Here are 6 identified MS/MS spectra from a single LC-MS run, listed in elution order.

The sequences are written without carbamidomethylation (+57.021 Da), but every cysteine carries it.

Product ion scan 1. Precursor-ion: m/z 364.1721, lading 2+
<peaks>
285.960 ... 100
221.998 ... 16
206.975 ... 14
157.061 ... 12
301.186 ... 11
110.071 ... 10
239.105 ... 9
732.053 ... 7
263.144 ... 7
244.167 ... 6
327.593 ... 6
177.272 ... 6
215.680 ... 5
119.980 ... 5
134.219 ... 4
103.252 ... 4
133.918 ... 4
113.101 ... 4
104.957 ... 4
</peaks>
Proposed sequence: SDSHGPK - 90%
Mods: none; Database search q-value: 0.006; Order not shown by the fragments: S1-D2, S3-H4, P6-K7
Marked peaks:
<peaks>
285.960 ... 100 unknown
221.998 ... 16 unknown
206.975 ... 14 unknown
157.061 ... 12 unknown
301.186 ... 11 y3
110.071 ... 10 imm H
239.105 ... 9 unknown
732.053 ... 7 unknown
263.144 ... 7 y5^2
244.167 ... 6 y2
327.593 ... 6 unknown
177.272 ... 6 unknown
215.680 ... 5 unknown
119.980 ... 5 unknown
134.219 ... 4 unknown
103.252 ... 4 unknown
133.918 ... 4 unknown
113.101 ... 4 unknown
104.957 ... 4 unknown
</peaks>

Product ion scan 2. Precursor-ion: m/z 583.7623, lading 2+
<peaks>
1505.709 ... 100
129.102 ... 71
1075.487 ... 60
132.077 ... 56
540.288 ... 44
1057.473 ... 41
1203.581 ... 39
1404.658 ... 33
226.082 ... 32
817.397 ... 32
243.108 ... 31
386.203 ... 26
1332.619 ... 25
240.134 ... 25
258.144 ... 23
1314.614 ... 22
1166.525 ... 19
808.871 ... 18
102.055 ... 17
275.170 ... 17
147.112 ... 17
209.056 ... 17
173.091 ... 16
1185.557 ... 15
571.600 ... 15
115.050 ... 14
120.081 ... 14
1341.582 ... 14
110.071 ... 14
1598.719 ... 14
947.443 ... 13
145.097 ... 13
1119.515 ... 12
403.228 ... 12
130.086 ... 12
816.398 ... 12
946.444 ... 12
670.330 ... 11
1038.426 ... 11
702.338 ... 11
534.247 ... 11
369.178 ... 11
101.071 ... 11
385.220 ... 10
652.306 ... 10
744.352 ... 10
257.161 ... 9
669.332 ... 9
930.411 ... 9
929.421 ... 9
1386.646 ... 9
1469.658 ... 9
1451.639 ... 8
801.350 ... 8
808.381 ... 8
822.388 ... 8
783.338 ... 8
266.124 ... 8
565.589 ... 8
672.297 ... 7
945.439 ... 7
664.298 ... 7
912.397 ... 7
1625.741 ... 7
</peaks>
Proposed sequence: KNEEMMEQK - 90%
Mods: none; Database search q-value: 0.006; Order not shown by the fragments: N2-E7
Marked peaks:
<peaks>
1505.709 ... 100 unknown
129.102 ... 71 y1-H2O
1075.487 ... 60 unknown
132.077 ... 56 unknown
540.288 ... 44 unknown
1057.473 ... 41 unknown
1203.581 ... 39 unknown
1404.658 ... 33 unknown
226.082 ... 32 unknown
817.397 ... 32 unknown
243.108 ... 31 unknown
386.203 ... 26 y3-H2O
1332.619 ... 25 unknown
240.134 ... 25 unknown
258.144 ... 23 y2-NH3
1314.614 ... 22 unknown
1166.525 ... 19 p
808.871 ... 18 unknown
102.055 ... 17 imm E
275.170 ... 17 y2
147.112 ... 17 y1
209.056 ... 17 unknown
173.091 ... 16 unknown
1185.557 ... 15 unknown
571.600 ... 15 unknown
115.050 ... 14 unknown
120.081 ... 14 unknown
1341.582 ... 14 unknown
110.071 ... 14 unknown
1598.719 ... 14 unknown
947.443 ... 13 unknown
145.097 ... 13 unknown
1119.515 ... 12 unknown
403.228 ... 12 unknown
130.086 ... 12 y1-NH3
816.398 ... 12 unknown
946.444 ... 12 unknown
670.330 ... 11 unknown
1038.426 ... 11 y8
702.338 ... 11 unknown
534.247 ... 11 unknown
369.178 ... 11 unknown
101.071 ... 11 imm Q
385.220 ... 10 unknown
652.306 ... 10 unknown
744.352 ... 10 unknown
257.161 ... 9 y2-H2O
669.332 ... 9 unknown
930.411 ... 9 unknown
929.421 ... 9 unknown
1386.646 ... 9 unknown
1469.658 ... 9 unknown
1451.639 ... 8 unknown
801.350 ... 8 unknown
808.381 ... 8 unknown
822.388 ... 8 unknown
783.338 ... 8 unknown
266.124 ... 8 unknown
565.589 ... 8 unknown
672.297 ... 7 unknown
945.439 ... 7 unknown
664.298 ... 7 unknown
912.397 ... 7 unknown
1625.741 ... 7 unknown
</peaks>

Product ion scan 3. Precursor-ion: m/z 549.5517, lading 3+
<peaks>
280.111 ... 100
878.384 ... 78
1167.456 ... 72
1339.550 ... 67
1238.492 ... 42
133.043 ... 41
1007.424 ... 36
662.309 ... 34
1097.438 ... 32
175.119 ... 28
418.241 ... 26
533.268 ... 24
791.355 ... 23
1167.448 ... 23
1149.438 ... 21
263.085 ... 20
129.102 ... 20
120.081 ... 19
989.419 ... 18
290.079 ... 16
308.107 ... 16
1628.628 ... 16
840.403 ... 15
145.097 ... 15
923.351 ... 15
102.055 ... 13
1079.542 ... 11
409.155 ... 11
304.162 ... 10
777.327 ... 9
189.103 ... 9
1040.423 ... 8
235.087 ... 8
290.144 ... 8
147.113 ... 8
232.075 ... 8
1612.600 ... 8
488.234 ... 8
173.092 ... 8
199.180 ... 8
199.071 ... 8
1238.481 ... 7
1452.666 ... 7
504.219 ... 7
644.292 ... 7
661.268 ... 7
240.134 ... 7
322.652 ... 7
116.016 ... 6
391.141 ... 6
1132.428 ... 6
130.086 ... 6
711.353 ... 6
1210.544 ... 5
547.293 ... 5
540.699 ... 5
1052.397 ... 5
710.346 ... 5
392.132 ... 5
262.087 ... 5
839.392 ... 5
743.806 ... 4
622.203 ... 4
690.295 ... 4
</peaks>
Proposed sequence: CFTACESEEDKDR - 99%
Mods: only the fixed ones; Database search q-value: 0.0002; Order not shown by the fragments: none
Marked peaks:
<peaks>
280.111 ... 100 a2
878.384 ... 78 y7
1167.456 ... 72 y9
1339.550 ... 67 y11
1238.492 ... 42 y10
133.043 ... 41 a1
1007.424 ... 36 y8
662.309 ... 34 y5
1097.438 ... 32 unknown
175.119 ... 28 y1
418.241 ... 26 y3
533.268 ... 24 y4
791.355 ... 23 y6
1167.448 ... 23 unknown
1149.438 ... 21 y9-H2O
263.085 ... 20 unknown
129.102 ... 20 unknown
120.081 ... 19 imm F
989.419 ... 18 y8-H2O
290.079 ... 16 int(CE)
308.107 ... 16 b2
1628.628 ... 16 unknown
840.403 ... 15 unknown
145.097 ... 15 int(TA-CO)
923.351 ... 15 unknown
102.055 ... 13 imm E
1079.542 ... 11 unknown
409.155 ... 11 b3
304.162 ... 10 unknown
777.327 ... 9 unknown
189.103 ... 9 unknown
1040.423 ... 8 unknown
235.087 ... 8 unknown
290.144 ... 8 y2
147.113 ... 8 unknown
232.075 ... 8 int(AC)
1612.600 ... 8 unknown
488.234 ... 8 unknown
173.092 ... 8 int(TA)
199.180 ... 8 unknown
199.071 ... 8 unknown
1238.481 ... 7 unknown
1452.666 ... 7 unknown
504.219 ... 7 y8^2
644.292 ... 7 y5-H2O
661.268 ... 7 y11-H2O^2
240.134 ... 7 unknown
322.652 ... 7 y5-H2O^2
116.016 ... 6 unknown
391.141 ... 6 b3-H2O
1132.428 ... 6 unknown
130.086 ... 6 unknown
711.353 ... 6 unknown
1210.544 ... 5 unknown
547.293 ... 5 unknown
540.699 ... 5 unknown
1052.397 ... 5 unknown
710.346 ... 5 unknown
392.132 ... 5 unknown
262.087 ... 5 int(CE-CO)
839.392 ... 5 unknown
743.806 ... 4 y12^2
622.203 ... 4 b5-H2O
690.295 ... 4 unknown
</peaks>

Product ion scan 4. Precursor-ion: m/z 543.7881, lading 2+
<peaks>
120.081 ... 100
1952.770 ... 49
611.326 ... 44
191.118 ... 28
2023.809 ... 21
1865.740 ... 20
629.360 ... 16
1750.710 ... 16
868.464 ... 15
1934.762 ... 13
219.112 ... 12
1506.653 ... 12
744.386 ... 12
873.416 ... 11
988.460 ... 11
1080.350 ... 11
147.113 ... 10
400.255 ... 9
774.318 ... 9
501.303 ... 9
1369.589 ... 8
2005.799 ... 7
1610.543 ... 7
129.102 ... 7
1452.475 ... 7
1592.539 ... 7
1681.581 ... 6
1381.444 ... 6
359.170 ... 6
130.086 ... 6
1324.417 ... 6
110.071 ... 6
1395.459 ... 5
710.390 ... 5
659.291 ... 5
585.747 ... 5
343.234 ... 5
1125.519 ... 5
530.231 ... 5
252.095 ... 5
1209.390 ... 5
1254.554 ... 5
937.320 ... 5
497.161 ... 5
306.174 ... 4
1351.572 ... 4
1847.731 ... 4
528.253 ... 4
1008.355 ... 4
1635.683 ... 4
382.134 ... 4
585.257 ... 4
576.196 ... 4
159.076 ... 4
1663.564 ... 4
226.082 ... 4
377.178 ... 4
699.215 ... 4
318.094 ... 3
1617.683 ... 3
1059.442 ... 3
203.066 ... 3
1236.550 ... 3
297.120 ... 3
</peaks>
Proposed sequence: FASAVPHTTR - 90%
Mods: none; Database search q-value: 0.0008; Order not shown by the fragments: F1-A2, S3-A4, P6-R10
Marked peaks:
<peaks>
120.081 ... 100 imm F
1952.770 ... 49 unknown
611.326 ... 44 y5
191.118 ... 28 a2
2023.809 ... 21 unknown
1865.740 ... 20 unknown
629.360 ... 16 unknown
1750.710 ... 16 unknown
868.464 ... 15 y8
1934.762 ... 13 unknown
219.112 ... 12 b2
1506.653 ... 12 unknown
744.386 ... 12 unknown
873.416 ... 11 unknown
988.460 ... 11 unknown
1080.350 ... 11 unknown
147.113 ... 10 unknown
400.255 ... 9 unknown
774.318 ... 9 unknown
501.303 ... 9 unknown
1369.589 ... 8 unknown
2005.799 ... 7 unknown
1610.543 ... 7 unknown
129.102 ... 7 unknown
1452.475 ... 7 unknown
1592.539 ... 7 unknown
1681.581 ... 6 unknown
1381.444 ... 6 unknown
359.170 ... 6 b4-H2O
130.086 ... 6 unknown
1324.417 ... 6 unknown
110.071 ... 6 imm H
1395.459 ... 5 unknown
710.390 ... 5 y6
659.291 ... 5 unknown
585.747 ... 5 unknown
343.234 ... 5 unknown
1125.519 ... 5 unknown
530.231 ... 5 unknown
252.095 ... 5 unknown
1209.390 ... 5 unknown
1254.554 ... 5 unknown
937.320 ... 5 unknown
497.161 ... 5 unknown
306.174 ... 4 unknown
1351.572 ... 4 unknown
1847.731 ... 4 unknown
528.253 ... 4 unknown
1008.355 ... 4 unknown
1635.683 ... 4 unknown
382.134 ... 4 unknown
585.257 ... 4 unknown
576.196 ... 4 unknown
159.076 ... 4 unknown
1663.564 ... 4 unknown
226.082 ... 4 unknown
377.178 ... 4 b4
699.215 ... 4 unknown
318.094 ... 3 unknown
1617.683 ... 3 unknown
1059.442 ... 3 unknown
203.066 ... 3 unknown
1236.550 ... 3 unknown
297.120 ... 3 unknown
</peaks>

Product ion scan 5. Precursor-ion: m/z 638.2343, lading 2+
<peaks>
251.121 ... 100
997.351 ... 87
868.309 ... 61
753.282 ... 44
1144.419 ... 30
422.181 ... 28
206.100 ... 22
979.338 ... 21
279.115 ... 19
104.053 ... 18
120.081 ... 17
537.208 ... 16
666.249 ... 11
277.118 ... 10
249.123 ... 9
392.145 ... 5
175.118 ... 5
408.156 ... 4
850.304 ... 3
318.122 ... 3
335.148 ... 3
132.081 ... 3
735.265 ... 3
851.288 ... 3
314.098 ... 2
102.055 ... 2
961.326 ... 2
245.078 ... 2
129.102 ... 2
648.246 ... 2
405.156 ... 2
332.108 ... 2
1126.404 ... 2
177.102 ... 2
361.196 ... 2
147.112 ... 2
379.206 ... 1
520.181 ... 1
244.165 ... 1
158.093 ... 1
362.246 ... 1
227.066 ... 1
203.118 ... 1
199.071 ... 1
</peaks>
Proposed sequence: MFEDSEDSCR - 99%
Mods: only the fixed ones; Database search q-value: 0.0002; Order not shown by the fragments: none
Marked peaks:
<peaks>
251.121 ... 100 a2
997.351 ... 87 y8
868.309 ... 61 y7
753.282 ... 44 y6
1144.419 ... 30 y9
422.181 ... 28 y3
206.100 ... 22 unknown
979.338 ... 21 y8-H2O
279.115 ... 19 b2
104.053 ... 18 imm M
120.081 ... 17 imm F
537.208 ... 16 y4
666.249 ... 11 y5
277.118 ... 10 int(FE)
249.123 ... 9 int(FE-CO)
392.145 ... 5 int(FED)
175.118 ... 5 y1
408.156 ... 4 b3
850.304 ... 3 y7-H2O
318.122 ... 3 y2-NH3
335.148 ... 3 y2
132.081 ... 3 unknown
735.265 ... 3 y6-H2O
851.288 ... 3 y7-NH3
314.098 ... 2 int(EDS-H2O)
102.055 ... 2 imm E
961.326 ... 2 unknown
245.078 ... 2 int(ED)
129.102 ... 2 unknown
648.246 ... 2 y5-H2O
405.156 ... 2 y3-NH3
332.108 ... 2 int(EDS)
1126.404 ... 2 y9-H2O
177.102 ... 2 unknown
361.196 ... 2 unknown
147.112 ... 2 unknown
379.206 ... 1 unknown
520.181 ... 1 y4-NH3
244.165 ... 1 unknown
158.093 ... 1 y1-NH3
362.246 ... 1 unknown
227.066 ... 1 int(ED-H2O)
203.118 ... 1 unknown
199.071 ... 1 unknown
</peaks>

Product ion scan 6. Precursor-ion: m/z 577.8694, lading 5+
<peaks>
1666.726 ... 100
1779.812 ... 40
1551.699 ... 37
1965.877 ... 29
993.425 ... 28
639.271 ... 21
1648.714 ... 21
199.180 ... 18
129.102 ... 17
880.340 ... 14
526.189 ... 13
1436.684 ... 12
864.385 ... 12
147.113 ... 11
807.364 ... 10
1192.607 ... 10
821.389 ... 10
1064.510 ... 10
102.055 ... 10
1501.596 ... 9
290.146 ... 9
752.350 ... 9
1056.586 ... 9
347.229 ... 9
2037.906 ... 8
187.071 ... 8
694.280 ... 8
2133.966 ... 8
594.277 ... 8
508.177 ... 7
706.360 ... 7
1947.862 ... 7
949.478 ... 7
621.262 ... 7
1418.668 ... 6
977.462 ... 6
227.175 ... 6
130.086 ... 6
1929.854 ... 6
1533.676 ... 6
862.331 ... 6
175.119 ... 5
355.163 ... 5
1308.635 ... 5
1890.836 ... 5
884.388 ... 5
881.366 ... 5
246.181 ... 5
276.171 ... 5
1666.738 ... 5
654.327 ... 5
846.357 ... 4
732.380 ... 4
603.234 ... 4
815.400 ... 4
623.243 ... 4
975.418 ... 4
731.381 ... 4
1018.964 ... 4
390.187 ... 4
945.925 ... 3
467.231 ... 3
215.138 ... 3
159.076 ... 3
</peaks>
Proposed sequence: ILEDHGSPAGEIDDEDKDKDETETVK - 99%
Mods: none; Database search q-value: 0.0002; Order not shown by the fragments: E3-S7, E15-D16, E21-E23
Marked peaks:
<peaks>
1666.726 ... 100 y14
1779.812 ... 40 y15
1551.699 ... 37 y13
1965.877 ... 29 y17
993.425 ... 28 unknown
639.271 ... 21 unknown
1648.714 ... 21 y14-H2O
199.180 ... 18 a2
129.102 ... 17 y1-H2O
880.340 ... 14 unknown
526.189 ... 13 unknown
1436.684 ... 12 y12
864.385 ... 12 unknown
147.113 ... 11 y1
807.364 ... 10 unknown
1192.607 ... 10 y10
821.389 ... 10 y7
1064.510 ... 10 y9
102.055 ... 10 imm E
1501.596 ... 9 unknown
290.146 ... 9 unknown
752.350 ... 9 b7
1056.586 ... 9 unknown
347.229 ... 9 y3
2037.906 ... 8 unknown
187.071 ... 8 int(GE)
694.280 ... 8 unknown
2133.966 ... 8 y19
594.277 ... 8 unknown
508.177 ... 7 unknown
706.360 ... 7 y6
1947.862 ... 7 y17-H2O
949.478 ... 7 y8
621.262 ... 7 unknown
1418.668 ... 6 y12-H2O
977.462 ... 6 b10
227.175 ... 6 b2
130.086 ... 6 y1-NH3
1929.854 ... 6 unknown
1533.676 ... 6 unknown
862.331 ... 6 unknown
175.119 ... 5 unknown
355.163 ... 5 int(PAGE)
1308.635 ... 5 unknown
1890.836 ... 5 y16-H2O
884.388 ... 5 unknown
881.366 ... 5 unknown
246.181 ... 5 y2
276.171 ... 5 unknown
1666.738 ... 5 unknown
654.327 ... 5 unknown
846.357 ... 4 unknown
732.380 ... 4 unknown
603.234 ... 4 unknown
815.400 ... 4 unknown
623.243 ... 4 unknown
975.418 ... 4 unknown
731.381 ... 4 unknown
1018.964 ... 4 y18^2
390.187 ... 4 unknown
945.925 ... 3 y16-H2O^2
467.231 ... 3 unknown
215.138 ... 3 unknown
159.076 ... 3 int(GE-CO)
</peaks>

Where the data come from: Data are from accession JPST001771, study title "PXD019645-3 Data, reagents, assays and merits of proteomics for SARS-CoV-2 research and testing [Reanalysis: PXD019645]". The sample: material: cells. Enzymatic digestion was performed using trypsin. Instrument: Orbitrap Fusion Lumos.